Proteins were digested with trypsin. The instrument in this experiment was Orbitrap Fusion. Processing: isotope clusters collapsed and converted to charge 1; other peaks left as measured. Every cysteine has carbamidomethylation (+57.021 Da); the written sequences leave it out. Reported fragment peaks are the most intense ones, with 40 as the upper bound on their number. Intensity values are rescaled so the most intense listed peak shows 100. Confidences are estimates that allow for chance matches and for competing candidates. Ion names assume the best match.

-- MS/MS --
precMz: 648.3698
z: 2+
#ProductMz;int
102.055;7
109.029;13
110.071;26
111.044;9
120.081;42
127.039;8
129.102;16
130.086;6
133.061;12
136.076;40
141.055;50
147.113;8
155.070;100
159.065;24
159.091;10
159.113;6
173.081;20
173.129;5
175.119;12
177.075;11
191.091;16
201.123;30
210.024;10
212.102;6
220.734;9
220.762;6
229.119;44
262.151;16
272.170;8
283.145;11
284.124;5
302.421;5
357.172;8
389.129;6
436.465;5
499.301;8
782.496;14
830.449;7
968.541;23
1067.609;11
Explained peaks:
  175.119 y_1
  272.170 y_2
  499.301 y_4
  782.496 y_7
  968.541 y_9
  1067.609 y_10
  229.119 b_2
  201.123 a_2
  102.055 imm E
Putative peptide: VEVGEGLLNLPR [99%]
PTMs: none; Monoisotopic mass: 1294.7245 Da; Order not shown by the fragments: V1-E2, G4-E5, G6-L8, N9-L10